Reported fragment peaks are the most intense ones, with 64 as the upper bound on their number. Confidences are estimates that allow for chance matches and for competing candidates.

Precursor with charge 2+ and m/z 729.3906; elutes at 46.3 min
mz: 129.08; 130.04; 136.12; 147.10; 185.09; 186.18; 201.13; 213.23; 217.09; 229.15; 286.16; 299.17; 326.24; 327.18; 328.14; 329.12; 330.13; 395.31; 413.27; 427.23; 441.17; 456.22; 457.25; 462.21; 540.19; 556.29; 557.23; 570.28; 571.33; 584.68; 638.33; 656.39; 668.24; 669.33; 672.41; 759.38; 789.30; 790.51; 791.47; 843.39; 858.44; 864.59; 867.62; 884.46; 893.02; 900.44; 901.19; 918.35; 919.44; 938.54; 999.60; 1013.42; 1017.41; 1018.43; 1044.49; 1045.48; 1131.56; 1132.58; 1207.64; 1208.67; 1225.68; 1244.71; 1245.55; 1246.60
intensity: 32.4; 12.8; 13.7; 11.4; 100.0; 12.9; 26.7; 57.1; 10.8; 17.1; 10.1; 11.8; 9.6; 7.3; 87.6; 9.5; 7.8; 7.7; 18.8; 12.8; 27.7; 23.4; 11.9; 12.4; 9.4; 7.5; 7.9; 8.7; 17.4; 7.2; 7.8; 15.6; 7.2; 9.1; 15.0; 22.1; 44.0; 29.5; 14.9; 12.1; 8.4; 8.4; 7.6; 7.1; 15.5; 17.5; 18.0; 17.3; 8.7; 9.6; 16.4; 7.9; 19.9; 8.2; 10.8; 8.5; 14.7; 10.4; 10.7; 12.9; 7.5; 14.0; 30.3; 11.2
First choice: LVDIVEPTEKTVD, 99%
Formula: C64H108N14O24
Calculated monoisotopic mass: 1456.7661 Da
Precursor mass error: +0.4 ppm
Matched intensity: 45%
Bonds covered: 7 of 12
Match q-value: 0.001
Precursor neutral mass: 1456.767 Da
Peaks accounted for:
462.21: y4
789.30: y7
395.31: y7^2+
918.35: y8
1017.41: y9
1245.55: y11
213.23: b2
328.14: b3
441.17: b4
540.19: b5
669.33: b6
1225.68: b11
1207.64: b11-H2O
185.09: a2
413.27: a4
919.44: y8 M+1
1018.43: y9 M+1
1246.60: y11 M+1

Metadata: Cleavage enzyme: trypsin. The peptide ions were fragmented by HCD; the mass spectrometer was Orbitrap Fusion. MS2 resolution: low (0.5 m/z tolerance).